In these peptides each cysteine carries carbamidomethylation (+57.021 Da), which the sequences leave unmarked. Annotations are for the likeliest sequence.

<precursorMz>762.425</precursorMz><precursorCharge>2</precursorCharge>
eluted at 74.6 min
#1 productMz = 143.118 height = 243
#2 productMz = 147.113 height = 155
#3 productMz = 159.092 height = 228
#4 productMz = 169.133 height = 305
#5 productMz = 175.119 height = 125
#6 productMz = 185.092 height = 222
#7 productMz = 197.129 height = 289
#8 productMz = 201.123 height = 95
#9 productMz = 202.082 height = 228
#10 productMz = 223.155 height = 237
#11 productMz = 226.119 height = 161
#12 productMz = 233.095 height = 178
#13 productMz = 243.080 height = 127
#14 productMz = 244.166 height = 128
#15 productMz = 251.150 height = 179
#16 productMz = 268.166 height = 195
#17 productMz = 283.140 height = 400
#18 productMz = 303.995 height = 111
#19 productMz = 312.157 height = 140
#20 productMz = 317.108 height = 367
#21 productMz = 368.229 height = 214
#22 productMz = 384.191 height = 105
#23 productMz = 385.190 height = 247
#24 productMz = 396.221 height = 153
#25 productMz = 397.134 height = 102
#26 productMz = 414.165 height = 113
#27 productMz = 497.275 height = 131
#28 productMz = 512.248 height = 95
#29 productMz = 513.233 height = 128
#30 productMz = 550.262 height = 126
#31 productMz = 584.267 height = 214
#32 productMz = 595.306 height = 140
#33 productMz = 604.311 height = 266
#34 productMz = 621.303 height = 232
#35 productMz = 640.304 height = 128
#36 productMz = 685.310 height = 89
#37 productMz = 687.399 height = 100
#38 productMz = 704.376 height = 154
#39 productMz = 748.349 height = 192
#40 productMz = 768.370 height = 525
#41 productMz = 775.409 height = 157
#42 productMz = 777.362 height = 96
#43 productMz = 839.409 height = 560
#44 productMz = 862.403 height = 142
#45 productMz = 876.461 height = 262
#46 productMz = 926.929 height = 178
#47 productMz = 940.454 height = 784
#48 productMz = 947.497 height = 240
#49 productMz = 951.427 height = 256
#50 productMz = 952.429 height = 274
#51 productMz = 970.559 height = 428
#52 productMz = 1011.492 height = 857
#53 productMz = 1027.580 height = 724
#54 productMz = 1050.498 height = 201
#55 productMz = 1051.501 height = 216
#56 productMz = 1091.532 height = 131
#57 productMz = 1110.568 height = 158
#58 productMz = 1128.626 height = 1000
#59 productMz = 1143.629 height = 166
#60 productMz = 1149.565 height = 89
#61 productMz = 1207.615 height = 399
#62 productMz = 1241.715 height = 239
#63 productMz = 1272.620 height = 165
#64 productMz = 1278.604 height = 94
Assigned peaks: 147.113 y(1) +K | 687.399 y(7) | 970.559 y(10) +PSV | 1027.580 y(11) +G | 1128.626 y(12) +T | 1241.715 y(13) +I | 283.140 b(3) +GPQ | 396.221 b(4) +I | 497.275 b(5) +T | 1207.615 b(13) | 368.229 a(4)
ID: GPQITGPSVEGALGLK
Reliability: fairly high, 90%
Modifications: none
Formula: C67H114N18O22
Explained intensity: 26%
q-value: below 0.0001
Source protein: AHNAK nucleoprotein (AHNAK, A0A3Q1NE82)
Protein's organism: Bos taurus
Precursor neutral mass: 1522.835 Da
Probably co-isolated: SNDPVATAFADM[Oxidation]LR, charge 2, m/z 762.36; its peaks: 175.119 y(1) | 202.082 b(2) | 317.108 b(3) | 414.165 b(4) | 513.233 b(5) | 550.262 y(4) | 584.267 b(6) | 621.303 y(5) | 685.310 b(7) | 768.370 y(6) | 839.409 y(7) | 940.454 y(8) | 1011.492 y(9) | 1110.568 y(10)

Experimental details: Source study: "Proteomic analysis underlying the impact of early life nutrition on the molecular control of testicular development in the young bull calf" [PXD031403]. Sample species: Bos taurus. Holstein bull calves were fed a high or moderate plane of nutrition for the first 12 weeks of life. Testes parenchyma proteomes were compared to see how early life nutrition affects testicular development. Sample details: material: testes parenchyma. Protein cleavage by trypsin. Mass spectrometer Q Exactive, fragmentation HCD.